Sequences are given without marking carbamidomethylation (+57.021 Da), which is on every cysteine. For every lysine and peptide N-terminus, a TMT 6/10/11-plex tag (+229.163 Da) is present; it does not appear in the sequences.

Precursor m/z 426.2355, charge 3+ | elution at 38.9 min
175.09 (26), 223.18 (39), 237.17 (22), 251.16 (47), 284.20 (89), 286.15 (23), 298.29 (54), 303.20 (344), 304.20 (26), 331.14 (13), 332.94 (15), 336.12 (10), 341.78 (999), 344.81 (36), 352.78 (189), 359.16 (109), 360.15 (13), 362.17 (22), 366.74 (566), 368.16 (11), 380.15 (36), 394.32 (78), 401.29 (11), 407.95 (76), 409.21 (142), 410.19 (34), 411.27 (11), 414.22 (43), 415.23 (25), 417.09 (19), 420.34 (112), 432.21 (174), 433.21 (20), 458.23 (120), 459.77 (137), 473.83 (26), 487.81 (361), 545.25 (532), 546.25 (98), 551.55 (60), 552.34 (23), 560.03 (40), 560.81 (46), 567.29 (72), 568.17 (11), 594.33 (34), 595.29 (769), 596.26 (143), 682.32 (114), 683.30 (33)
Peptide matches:
1. EVHHIEQR (0.99)
Mods: only the fixed ones; Calculated monoisotopic mass: 1275.6887 Da; Bonds covered: 7 of 7; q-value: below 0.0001; Species: Rattus norvegicus; Neutral mass: 1275.685 Da; Order not shown by the fragments: none
Fragment matches: 175.09 [y1], 303.20 [y2], 432.21 [y3], 545.25 [y4], 682.32 [y5], 341.78 [y5 2+], 459.77 [y7 2+], 359.16 [b1], 458.23 [b2], 595.29 [b3], 366.74 [b4 2+], 487.81 [b6 2+], 286.15 [y2-NH3], 567.29 [a3], 420.34 [p-H2O 3+], 360.15 [b1 13C], 433.21 [y3 13C], 546.25 [y4 13C], 596.26 [b3 13C], 683.30 [y5 13C]

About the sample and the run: Organism: Rattus norvegicus. The sample: strain: Han Wistar (RjHan:WI); time: 12 weeks on diet; diet: CDAA and CSAA animals mixed in one TMT plex. The protease here was trypsin. MS/MS on Orbitrap Fusion Lumos, fragmentation by CID. Expect fragment mass errors of up to 0.5 m/z.